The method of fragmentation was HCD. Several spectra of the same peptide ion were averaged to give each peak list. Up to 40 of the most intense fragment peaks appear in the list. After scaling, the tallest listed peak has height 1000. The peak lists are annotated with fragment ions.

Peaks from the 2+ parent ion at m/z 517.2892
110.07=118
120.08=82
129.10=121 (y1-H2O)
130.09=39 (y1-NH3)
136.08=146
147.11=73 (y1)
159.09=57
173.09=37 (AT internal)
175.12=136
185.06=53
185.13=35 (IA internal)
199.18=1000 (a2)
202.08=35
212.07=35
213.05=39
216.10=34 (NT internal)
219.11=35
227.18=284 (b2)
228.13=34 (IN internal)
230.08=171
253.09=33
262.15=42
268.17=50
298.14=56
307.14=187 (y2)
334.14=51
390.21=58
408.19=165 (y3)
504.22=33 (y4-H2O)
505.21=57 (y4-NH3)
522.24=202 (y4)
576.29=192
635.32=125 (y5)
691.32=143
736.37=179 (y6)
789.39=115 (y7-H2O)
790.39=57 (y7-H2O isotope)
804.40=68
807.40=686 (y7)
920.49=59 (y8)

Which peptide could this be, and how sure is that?
LIATINTC[+57.0215]K
P(correct): 99%
Runners-up: none close

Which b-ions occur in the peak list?
b2.